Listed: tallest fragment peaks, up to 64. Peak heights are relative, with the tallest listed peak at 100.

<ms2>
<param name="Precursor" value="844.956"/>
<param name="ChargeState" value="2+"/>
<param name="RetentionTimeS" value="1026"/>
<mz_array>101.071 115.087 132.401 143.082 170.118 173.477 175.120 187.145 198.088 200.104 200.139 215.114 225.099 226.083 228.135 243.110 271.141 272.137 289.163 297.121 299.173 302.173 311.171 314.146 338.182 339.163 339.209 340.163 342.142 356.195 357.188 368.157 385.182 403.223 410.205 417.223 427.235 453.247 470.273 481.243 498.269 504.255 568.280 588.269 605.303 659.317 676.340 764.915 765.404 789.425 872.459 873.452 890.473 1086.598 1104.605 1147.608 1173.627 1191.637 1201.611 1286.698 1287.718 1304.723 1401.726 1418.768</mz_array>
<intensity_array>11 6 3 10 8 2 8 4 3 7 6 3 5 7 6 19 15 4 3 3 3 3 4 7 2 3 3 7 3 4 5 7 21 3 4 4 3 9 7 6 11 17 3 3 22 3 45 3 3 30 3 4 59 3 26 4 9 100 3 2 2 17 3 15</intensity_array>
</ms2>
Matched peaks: {"175.12": "y1 +R", "289.16": "y2 +N", "417.22": "y3 +Q", "504.26": "y4 +S", "605.30": "y5 +T", "676.34": "y6 +A", "789.43": "y7 +I", "890.47": "y8 +T", "1104.61": "y9 +K[hydroxyisobutyryl]", "1191.64": "y10 +S", "1304.72": "y11 +I", "1418.77": "y12 +N", "143.08": "b2 +AA", "271.14": "b3 +Q", "385.18": "b4 +N", "498.27": "b5 +I", "272.14": "y2-NH3", "659.32": "y6-NH3", "872.46": "y8-H2O", "873.45": "y8-NH3", "1086.60": "y9-H2O", "1173.63": "y10-H2O", "764.92": "y13-H2O++", "765.40": "y13-NH3++", "368.16": "b4-NH3", "481.24": "b5-NH3", "568.28": "b6-NH3", "115.09": "a2", "357.19": "a4", "470.27": "a5", "200.10": "int AQ", "200.14": "int NI-CO", "215.11": "int QN-CO", "228.14": "int NI", "243.11": "int QN", "302.17": "int SK[hydroxyisobutyryl]", "314.15": "int AQN", "356.20": "int QNI", "403.22": "int SK[hydroxyisobutyryl]T", "101.07": "imm(Q)"}
Call: AAQNISK[hydroxyisobutyryl]TIATSQNR
Match probability: 0.90
Molecular formula: C69H121N23O26
Backbone bonds with an ion: 13 of 14
From protein: Prohibitin-2 (Phb2, O35129)
Residues: 256-270
Observed mass: 1687.897 Da

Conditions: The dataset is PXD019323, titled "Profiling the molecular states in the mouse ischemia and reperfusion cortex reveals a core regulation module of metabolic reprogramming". organism=Mus musculus. The study examines how lactate accumulating during the ischemia stage of ischemic stroke affects brain injury through protein lysine lactylation. Label-free proteome and lactylproteome profiling compared mouse ischemic cortex from sham mice, mice after 6 h ischemia, and mice after 1.5 h ischemia plus 24 h reperfusion, with three replicates per group. The digesting enzyme was trypsin. The peptide ions were fragmented by HCD; the mass spectrometer was Q Exactive Plus.